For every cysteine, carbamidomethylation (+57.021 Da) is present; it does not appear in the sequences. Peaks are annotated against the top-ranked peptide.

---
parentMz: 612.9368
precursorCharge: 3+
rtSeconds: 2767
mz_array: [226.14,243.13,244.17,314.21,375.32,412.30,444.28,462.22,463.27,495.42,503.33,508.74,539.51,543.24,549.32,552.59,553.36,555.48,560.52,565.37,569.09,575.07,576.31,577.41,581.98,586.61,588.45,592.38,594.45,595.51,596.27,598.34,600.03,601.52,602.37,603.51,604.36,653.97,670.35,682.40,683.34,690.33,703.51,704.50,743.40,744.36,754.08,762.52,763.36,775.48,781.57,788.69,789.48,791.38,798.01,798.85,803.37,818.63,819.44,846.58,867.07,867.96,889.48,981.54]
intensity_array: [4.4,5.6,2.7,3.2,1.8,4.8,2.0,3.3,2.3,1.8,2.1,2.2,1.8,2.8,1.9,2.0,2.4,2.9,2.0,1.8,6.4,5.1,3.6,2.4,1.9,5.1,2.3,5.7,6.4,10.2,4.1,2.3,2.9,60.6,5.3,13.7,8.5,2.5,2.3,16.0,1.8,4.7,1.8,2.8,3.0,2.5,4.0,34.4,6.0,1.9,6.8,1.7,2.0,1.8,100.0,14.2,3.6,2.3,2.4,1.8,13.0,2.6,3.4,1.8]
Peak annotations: -
Potential peptides: unknown

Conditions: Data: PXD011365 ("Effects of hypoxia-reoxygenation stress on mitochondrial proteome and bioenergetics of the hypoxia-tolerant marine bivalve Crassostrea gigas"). Species sampled: Magallana gigas. Recorded for this sample: material: gill mitochondria; extract: phosphoprotein-enriched mitochondrial proteins. The protease used was trypsin. Fragmented using CID. Low-resolution MS/MS; allow 0.5 m/z on fragment masses.